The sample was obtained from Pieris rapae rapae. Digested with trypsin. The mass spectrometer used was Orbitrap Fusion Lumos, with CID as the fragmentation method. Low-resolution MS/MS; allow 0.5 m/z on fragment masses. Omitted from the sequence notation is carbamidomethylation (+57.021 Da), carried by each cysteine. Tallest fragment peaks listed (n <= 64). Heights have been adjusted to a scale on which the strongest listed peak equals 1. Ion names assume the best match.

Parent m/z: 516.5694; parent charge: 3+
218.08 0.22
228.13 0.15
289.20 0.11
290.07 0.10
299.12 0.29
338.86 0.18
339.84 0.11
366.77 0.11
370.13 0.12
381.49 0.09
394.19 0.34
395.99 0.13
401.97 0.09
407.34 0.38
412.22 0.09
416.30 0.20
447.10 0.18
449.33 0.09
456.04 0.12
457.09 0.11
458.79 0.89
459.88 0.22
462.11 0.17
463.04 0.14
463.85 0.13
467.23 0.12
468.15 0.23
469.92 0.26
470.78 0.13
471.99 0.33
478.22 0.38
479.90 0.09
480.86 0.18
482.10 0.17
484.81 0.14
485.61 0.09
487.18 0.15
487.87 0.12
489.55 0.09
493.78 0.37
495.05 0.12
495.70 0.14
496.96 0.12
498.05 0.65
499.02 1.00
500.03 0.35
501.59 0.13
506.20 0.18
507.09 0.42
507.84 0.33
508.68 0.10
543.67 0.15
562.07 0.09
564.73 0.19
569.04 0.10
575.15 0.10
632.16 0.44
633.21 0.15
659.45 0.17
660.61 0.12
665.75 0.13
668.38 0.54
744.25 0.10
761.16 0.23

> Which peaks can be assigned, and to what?
218.08 y2, 394.19 b7++, 447.10 b4, 458.79 b8++, 462.11 y4, 478.22 y13+++ or b9-H2O++, 487.18 b9++, 493.78 y9++, 543.67 b10++, 562.07 b5, 575.15 y5, 632.16 y6, 633.21 y6 13C, 665.75 b12++, 668.38 y12++, 761.16 y7

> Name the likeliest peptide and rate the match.
1) DPPHDPQEGLDEAK [99%]

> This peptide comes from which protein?
Cytosol aminopeptidase domain-containing protein (PIBRA_LOCUS12479, A0A9P0TQM4, Pieris brassicae), residues 39 to 52; it is shared, with other genes numbering 2.

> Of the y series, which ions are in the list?
y2, y4, y5, y6, y7, y9 and y12.

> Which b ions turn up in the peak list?
b4, b5, b7, b8, b9, b10 and b12.